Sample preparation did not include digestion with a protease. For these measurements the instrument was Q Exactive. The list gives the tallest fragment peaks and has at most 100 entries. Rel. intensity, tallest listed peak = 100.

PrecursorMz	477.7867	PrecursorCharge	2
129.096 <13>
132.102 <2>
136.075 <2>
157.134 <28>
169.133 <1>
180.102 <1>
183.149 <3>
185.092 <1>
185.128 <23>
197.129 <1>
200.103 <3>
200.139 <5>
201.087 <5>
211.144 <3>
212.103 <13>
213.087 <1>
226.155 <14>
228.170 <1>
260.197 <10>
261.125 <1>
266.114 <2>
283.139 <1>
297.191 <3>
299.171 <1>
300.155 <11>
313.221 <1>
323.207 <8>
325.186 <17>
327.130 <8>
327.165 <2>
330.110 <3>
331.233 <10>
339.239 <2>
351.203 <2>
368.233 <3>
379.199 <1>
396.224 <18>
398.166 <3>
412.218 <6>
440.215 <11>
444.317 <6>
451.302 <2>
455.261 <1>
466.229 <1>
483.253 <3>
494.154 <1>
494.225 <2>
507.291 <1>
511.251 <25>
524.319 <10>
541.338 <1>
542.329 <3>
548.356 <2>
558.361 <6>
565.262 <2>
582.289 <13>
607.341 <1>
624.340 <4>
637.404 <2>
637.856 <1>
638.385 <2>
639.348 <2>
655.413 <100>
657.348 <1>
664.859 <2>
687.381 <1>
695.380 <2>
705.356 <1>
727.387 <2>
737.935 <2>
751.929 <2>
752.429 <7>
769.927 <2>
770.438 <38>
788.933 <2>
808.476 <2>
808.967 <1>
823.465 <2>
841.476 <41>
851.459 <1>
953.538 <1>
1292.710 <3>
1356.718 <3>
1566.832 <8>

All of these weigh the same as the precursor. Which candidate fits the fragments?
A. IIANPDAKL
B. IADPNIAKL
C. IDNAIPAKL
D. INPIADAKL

Answer: B

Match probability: 99%
Fragment annotation:
132.102 y1
157.134 a2
185.092 internal-DP-CO
185.128 b2
200.139 internal-AK
212.103 internal-PN
213.087 internal-DP
260.197 y2
299.171 internal-NIA
300.155 b3
313.221 y3-H2O
325.186 internal-PNI
327.130 internal-DPN
331.233 y3
379.199 b4-H2O
396.224 internal-PNIA
398.166 internal-ADPN
440.215 internal-DPNI
444.317 y4
483.253 a5
494.225 b5-NH3
511.251 b5
524.319 internal-PNIAK
541.338 y5-NH3
558.361 y5
624.340 b6
638.385 y6-NH3
655.413 y6
752.429 y7-H2O
770.438 y7
823.465 b8
841.476 y8